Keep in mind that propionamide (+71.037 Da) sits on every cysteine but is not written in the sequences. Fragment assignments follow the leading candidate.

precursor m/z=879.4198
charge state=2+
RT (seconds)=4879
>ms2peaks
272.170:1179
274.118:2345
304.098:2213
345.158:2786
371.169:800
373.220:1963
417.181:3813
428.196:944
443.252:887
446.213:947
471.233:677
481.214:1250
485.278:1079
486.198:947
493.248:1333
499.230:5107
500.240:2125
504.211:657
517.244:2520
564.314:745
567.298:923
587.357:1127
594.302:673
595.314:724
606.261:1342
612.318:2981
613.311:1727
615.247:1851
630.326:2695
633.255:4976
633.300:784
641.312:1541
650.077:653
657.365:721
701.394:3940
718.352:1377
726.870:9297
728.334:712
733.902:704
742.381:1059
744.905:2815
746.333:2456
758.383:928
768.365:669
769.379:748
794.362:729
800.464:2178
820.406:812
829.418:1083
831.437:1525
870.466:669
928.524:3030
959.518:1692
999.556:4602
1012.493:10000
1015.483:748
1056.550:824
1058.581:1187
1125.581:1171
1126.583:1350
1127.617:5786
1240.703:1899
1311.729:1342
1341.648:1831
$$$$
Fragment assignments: y9 at 1012.493, b5 at 633.255, b3 at 417.181, b6 at 746.333, b2 at 304.098, b5-H2O at 615.247, y12 at 1341.648, y10 isotope at 1126.583, y4 at 493.248, y10 at 1125.581, b4-H2O at 486.198, int. LSEI at 443.252, b6-H2O at 728.334, y7 at 768.365, b4 at 504.211
First choice: CELSEIPFGAFATCK
Confidence in the match: very strong, 99%
Competing matches: n/a
Calculated monoisotopic mass: 1756.8164 Da | Error: +4.9 ppm | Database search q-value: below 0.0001 | Organism: Homo sapiens | Observed mass: 1756.825 Da | Order not shown by the fragments: C1-E2, P7-F8, G9-F11, A12-K15
Probably co-isolated: SWATAIQAQVNTLTPR (2+), giving y2 at 272.170, b2 at 274.118, b3 at 345.158, y3 at 373.220, b5 at 517.244, b6 at 630.326, y6 at 701.394, b7 at 758.383, y7 at 800.464, b8 at 829.418, y8 at 928.524, y9 at 999.556, b10 at 1056.550, y10 at 1127.617, y11 at 1240.703

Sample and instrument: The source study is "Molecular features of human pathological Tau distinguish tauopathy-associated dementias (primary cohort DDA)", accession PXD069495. Source organism: Homo sapiens. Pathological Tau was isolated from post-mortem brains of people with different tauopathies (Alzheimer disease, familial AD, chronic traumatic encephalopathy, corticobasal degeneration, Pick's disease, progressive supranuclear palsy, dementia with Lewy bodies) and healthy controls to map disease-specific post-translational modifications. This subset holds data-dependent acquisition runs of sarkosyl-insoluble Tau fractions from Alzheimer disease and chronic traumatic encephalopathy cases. The peptides result from digestion with trypsin. Data were collected on timsTOF Pro.